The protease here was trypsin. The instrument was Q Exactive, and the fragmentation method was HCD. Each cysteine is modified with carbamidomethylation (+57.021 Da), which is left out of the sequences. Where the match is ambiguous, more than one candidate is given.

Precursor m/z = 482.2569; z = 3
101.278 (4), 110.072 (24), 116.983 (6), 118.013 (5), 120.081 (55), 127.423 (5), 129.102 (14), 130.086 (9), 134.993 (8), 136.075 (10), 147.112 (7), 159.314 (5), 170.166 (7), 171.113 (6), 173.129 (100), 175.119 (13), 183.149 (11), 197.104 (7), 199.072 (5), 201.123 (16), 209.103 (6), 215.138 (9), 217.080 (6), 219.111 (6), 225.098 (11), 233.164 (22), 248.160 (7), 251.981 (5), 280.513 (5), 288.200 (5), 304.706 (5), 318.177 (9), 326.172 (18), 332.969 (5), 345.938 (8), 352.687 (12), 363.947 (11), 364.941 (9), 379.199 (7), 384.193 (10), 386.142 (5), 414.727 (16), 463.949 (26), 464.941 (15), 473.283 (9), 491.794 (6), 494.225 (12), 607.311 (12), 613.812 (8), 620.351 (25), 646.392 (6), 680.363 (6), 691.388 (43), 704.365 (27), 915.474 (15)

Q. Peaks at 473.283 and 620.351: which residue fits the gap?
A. Gap: 147.068 | Match: phenylalanine (F) | Residue mass: 147.068

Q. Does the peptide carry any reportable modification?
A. No, none.

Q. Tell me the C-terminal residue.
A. Residue: arginine (R).

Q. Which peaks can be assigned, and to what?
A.
  175.119 y1 +R
  288.200 y2 +I
  473.283 y4 +GQ
  620.351 y5 +F
  691.388 y6 +A
  414.727 y7++ +H
  915.474 y8 +S
  201.123 b2 +SL
  613.812 y11-H2O++
  173.129 a2
  197.104 internal SH-CO
  199.072 internal ES-H2O
  209.103 internal HA
  217.080 internal ES
  219.111 internal AF
  225.098 internal SH
  110.072 immonium H
  120.081 immonium F

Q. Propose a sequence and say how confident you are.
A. SLESLSHAFGQIR 99%

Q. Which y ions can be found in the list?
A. y1, y2, y4, y5, y6, y7 and y8.

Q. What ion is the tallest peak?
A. It is a2 at m/z 173.129: the first 2 residues (SL), charge 1+, minus CO.